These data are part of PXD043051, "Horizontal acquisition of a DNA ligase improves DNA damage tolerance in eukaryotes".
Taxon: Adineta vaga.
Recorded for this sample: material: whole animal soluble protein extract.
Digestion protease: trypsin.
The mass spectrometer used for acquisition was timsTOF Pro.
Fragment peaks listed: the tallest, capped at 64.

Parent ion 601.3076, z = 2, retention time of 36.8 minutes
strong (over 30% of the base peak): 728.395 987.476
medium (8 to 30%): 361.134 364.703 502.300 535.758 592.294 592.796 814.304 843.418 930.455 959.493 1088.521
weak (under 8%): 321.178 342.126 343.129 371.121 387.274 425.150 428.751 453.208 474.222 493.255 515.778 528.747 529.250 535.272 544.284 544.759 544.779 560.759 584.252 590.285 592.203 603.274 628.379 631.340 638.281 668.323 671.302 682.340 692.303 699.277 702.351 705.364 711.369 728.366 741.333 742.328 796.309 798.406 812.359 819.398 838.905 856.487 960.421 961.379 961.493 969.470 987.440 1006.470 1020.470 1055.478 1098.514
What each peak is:
y3+ +VIR: 387.274
y4+ +D: 502.300
y5+ +E: 631.340
y6+ +P: 728.395
y6++: 364.703
y7+ +D: 843.418
y8+ +S: 930.455
y9+ +G: 987.476
y10+ +T: 1088.521
y10++: 544.759
b5+: 474.222
y6-NH3+: 711.369
y9-H2O+: 969.470
y10-H2O++: 535.758
parent-H2O++: 592.294
parent-NH3++: 592.796
int TGSD: 361.134
Proposed sequence: LTGSDPEDVIR
Posterior probability: 99%
PTMs: none | Elemental formula: C50H84N14O20 | Calculated mass: 1200.5986 Da | Matched intensity: 63% | Bond coverage: 8 of 10 | Observed mass: 1200.601 Da | Residues the ladder does not order: V9-R11